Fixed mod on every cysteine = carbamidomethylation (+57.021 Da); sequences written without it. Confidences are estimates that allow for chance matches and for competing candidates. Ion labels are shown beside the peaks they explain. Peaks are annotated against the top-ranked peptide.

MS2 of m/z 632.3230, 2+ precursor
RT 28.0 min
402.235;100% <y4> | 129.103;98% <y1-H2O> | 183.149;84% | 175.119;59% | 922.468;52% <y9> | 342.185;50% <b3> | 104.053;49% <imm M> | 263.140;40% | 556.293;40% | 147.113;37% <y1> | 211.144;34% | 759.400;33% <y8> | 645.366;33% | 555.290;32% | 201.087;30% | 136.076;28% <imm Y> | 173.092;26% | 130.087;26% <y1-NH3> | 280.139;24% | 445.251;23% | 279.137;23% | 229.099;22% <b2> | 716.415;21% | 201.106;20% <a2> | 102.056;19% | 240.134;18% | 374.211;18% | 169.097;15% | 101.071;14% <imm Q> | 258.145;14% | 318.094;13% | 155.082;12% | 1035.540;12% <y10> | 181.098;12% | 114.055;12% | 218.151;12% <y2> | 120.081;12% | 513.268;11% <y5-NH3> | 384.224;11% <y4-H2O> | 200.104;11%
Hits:
  MPIYGTAQPSAK [0.99]
Monoisotopic mass: 1262.6329 Da | Precursor error: -1.2 ppm | Matched intensity: 48% | Protein: Protein-tyrosine phosphatase catalytic domain-containing protein (PALD1, A0ABI7YXG1) | Residues: 521-532 | Species: Felis catus | Residues the ladder does not order: M1-P2, G5-Q8, P9-S10

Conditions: The sample was sourced from Felis catus. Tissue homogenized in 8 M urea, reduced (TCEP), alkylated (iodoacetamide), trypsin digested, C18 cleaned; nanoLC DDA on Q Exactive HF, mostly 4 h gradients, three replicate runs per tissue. The sample: material: brain tissue; health: healthy. Protein cleavage by trypsin. Acquisition details: instrument Q Exactive HF, fragmentation HCD.